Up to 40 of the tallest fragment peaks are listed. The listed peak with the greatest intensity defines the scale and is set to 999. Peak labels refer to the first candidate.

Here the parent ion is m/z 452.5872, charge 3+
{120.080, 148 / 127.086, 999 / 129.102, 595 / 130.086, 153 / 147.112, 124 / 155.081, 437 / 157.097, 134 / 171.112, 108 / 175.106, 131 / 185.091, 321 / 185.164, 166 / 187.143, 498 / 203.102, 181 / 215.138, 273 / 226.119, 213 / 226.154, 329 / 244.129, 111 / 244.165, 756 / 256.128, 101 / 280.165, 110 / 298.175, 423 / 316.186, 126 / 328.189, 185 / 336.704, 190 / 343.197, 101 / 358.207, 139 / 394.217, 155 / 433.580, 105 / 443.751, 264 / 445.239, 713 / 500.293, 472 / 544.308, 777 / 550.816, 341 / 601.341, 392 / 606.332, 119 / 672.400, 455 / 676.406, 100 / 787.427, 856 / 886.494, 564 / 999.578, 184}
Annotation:
127.086 a2
129.102 y1-18
130.086 y1-17
147.112 y1
155.081 b2
175.106 TT-28 internal
185.091 TT-18 internal
187.143 TL-28 internal
203.102 TT internal
215.138 TL internal
226.154 y2-18
244.129 DK internal
244.165 y2
256.128 b3
298.175 TTL-18 internal
316.186 TTL internal
328.189 y6-17^2
336.704 y6^2
343.197 VDK internal
358.207 y3
394.217 y7^2
433.580 y12^3
443.751 y8^2
445.239 y4
500.293 y9^2
544.308 y5
550.816 y10^2
601.341 y11^2
672.400 y6
787.427 y7
886.494 y8
999.578 y9
Suggested sequence: GPTTLVDKVSNPK
Confidence: almost certain, 99%
PTMs: none | Monoisotopic mass: 1354.7456 Da | Cleavages seen: 12 of 12 | Organism: Homo sapiens | Precursor neutral mass: 1354.740 Da

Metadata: Origin (species): Homo sapiens. Dissociation method: HCD.